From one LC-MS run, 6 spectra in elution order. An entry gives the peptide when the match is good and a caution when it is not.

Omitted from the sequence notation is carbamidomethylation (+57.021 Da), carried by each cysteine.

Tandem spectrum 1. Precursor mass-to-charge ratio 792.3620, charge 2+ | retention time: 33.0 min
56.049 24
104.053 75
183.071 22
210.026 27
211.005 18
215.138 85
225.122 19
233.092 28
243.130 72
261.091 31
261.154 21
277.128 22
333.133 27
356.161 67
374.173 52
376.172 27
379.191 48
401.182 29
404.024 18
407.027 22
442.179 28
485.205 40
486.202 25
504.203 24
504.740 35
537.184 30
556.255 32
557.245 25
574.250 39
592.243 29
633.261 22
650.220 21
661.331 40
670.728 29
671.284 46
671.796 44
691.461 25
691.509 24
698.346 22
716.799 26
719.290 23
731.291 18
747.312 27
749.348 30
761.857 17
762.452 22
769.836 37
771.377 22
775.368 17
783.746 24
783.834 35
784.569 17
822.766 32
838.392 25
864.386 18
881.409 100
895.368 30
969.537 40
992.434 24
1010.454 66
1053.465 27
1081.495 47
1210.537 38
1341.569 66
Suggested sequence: EIMEAEGYNKDNK(carb)
Reliability: 50%
Competing matches: EIMEAEGYNK(carb)DNK 40%
Taxon: Haloferax mediterranei
Interpreted peaks under the best match:
104.053: immonium M
215.138: a2
225.122: b2-H2O
243.130: b2
261.091: int ME
356.161: b3-H2O
374.173: b3
401.182: y3-H2O
485.205: b4-H2O
574.250: b5
661.331: y5
671.284: y11^2+
783.834: precursor-NH3^2+
864.386: y7-NH3
881.409: y7
992.434: y8-H2O
1010.454: y8
1081.495: y9
1210.537: y10
1341.569: y11

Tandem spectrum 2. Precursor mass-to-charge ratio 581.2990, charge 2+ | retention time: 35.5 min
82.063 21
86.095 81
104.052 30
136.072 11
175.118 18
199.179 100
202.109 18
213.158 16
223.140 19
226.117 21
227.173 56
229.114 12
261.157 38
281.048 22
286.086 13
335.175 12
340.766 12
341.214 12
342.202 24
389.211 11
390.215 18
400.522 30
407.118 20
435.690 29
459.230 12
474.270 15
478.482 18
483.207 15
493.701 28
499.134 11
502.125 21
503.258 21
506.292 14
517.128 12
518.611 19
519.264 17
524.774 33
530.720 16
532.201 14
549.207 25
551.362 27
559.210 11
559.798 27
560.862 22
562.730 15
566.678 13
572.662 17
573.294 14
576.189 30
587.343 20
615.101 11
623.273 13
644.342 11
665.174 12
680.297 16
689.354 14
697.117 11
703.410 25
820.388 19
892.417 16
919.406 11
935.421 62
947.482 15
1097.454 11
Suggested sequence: LLDMK(carb)EQGGK
Reliability: 90%
Calculated monoisotopic mass: 1160.5860 Da
Share of listed intensity explained: 32%
Bonds covered: 6 of 9
Taxon: Haloferax mediterranei
Interpreted peaks:
86.095: immonium L/I
104.052: immonium M
199.179: a2
227.173: b2
261.157: y3
342.202: b3
389.211: y4
644.342: b5
689.354: y6
820.388: y7
935.421: y8

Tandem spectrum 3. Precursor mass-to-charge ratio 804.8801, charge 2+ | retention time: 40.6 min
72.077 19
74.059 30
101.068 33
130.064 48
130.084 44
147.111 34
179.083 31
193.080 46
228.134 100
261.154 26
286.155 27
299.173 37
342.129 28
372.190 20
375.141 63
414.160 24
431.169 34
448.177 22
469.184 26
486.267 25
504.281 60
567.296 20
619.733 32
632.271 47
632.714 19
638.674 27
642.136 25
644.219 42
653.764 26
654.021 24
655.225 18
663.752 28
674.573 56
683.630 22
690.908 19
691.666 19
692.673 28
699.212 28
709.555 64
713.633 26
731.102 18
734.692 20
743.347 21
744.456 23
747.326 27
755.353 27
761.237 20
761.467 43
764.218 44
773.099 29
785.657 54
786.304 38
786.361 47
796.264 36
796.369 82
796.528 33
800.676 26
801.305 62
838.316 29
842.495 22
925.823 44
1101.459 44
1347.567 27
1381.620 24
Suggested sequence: VQALEEANNDLENK plus a sodium ion in place of a proton (+21.982 Da), site not determined
Reliability: 35%
Interpreted peaks:
130.084: y1-NH3
147.111: y1
228.134: b2
261.154: y2
299.173: b3
755.353: y13^2+
796.369: precursor-NH3^2+
1381.620: y12

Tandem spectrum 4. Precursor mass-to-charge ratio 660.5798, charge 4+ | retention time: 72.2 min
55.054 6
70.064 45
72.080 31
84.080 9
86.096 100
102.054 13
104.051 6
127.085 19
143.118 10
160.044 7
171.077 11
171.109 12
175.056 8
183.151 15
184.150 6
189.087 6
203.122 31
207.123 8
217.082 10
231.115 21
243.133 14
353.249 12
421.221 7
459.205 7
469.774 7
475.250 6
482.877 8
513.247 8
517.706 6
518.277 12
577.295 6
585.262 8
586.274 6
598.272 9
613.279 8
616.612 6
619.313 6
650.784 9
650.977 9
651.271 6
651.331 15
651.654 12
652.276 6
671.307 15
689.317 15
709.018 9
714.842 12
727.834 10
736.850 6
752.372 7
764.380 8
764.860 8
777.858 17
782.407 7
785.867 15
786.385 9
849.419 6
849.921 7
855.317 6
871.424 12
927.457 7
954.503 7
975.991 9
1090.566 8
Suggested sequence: no peptide assigned

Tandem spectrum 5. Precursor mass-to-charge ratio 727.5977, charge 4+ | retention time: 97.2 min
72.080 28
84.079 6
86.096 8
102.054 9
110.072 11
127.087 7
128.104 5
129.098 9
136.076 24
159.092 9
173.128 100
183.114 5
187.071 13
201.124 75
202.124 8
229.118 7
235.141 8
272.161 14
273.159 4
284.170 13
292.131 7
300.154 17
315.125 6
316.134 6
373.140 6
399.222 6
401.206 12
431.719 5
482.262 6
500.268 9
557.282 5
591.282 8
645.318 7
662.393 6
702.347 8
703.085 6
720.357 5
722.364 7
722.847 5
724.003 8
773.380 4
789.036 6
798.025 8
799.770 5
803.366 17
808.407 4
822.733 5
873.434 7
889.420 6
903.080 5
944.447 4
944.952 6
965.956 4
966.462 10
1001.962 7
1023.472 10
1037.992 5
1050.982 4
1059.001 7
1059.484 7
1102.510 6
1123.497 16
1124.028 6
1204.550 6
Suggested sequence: TVAEVYGAADGEEK(carb)FVHDFVETWHK
Reliability: 35%
Interpreted peaks:
72.080: immonium V
102.054: immonium E
110.072: immonium H
136.076: immonium Y
159.092: immonium W
173.128: a2
183.114: b2-H2O
187.071: int AD
201.124: b2
202.124: b2 isotope
229.118: int EV
272.161: b3
284.170: y2
292.131: int YGA
300.154: int VAE
399.222: int VAEV
401.206: b4
482.262: b5-H2O
500.268: b5
591.282: y9-NH3^2+
645.318: b6-H2O
702.347: b7-H2O
720.357: b7
722.847: y11^2+
773.380: b8-H2O
803.366: y20^3+
808.407: y12^2+
903.080: y23^3+
965.956: y15^2+
1023.472: y16^2+
1059.001: y17^2+
1204.550: y20^2+

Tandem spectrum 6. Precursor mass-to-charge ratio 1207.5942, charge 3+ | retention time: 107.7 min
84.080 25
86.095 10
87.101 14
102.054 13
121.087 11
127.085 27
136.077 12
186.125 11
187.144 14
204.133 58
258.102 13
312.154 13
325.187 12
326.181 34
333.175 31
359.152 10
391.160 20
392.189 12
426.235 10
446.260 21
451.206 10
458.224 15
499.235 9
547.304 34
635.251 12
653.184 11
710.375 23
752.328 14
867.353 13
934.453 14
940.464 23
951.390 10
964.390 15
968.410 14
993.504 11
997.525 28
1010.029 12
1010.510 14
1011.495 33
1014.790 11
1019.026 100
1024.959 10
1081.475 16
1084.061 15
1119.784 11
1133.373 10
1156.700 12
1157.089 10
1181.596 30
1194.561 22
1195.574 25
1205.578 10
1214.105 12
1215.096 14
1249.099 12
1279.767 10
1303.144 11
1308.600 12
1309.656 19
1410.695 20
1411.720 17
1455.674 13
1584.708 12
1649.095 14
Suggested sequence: VTEQMYDTLINFEPGK(carb)STLTQGLATEYTLEGK
Reliability: 90%
Calculated monoisotopic mass: 3619.7604 Da
Share of listed intensity explained: 68%
Bonds covered: 20 of 31
Taxon: Haloferax mediterranei
Interpreted peaks:
84.080: immonium K-NH3
86.095: immonium L/I
102.054: immonium E
136.077: immonium Y
204.133: y2
312.154: b3-H2O
326.181: int PGK(carb)
333.175: y3
359.152: int TEQ
391.160: int NFE
446.260: y4
458.224: b4
547.304: y5
710.375: y6
752.328: b6
867.353: b7
940.464: y8
951.390: b8-NH3
968.410: b8
993.504: y9-H2O
1010.029: y19-H2O^2+
1010.510: y19-NH3^2+
1011.495: y9
1019.026: y19^2+
1081.475: b9
1157.089: y21^2+
1181.596: y11
1194.561: b10
1195.574: b10 isotope
1205.578: y22-NH3^2+
1214.105: y22^2+
1249.099: b22^2+
1308.600: b11
1309.656: y12
1410.695: y13
1455.674: b12
1584.708: b13

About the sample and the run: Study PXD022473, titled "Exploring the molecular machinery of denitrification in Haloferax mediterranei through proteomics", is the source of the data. Material from Haloferax mediterranei ATCC 33500 was analysed. The study characterises the membrane proteome of the haloarchaeon Haloferax mediterranei grown anaerobically with nitrate (denitrifying conditions). Membranes were solubilised with Triton X-100 into micelles, which were enriched for denitrification enzymes by two anion-exchange chromatography steps, and the crude extract and eluates were analysed by LC-MS/MS. Sample conditions: strain: R-4 (ATCC 33500); material: membrane fraction (detergent micelles); genotype: wild type; treatment: anaerobic with 50 mM nitrate (denitrifying); time: 6 days anaerobic incubation; medium: 20% salt water with 0.5% yeast extract; extract: Triton X-100 solubilised membrane proteins; method: reversed-phase peptide LC, positive ESI QTOF, Auto MS/MS. Peptides were generated by digestion with trypsin. Peptides were fragmented with CID.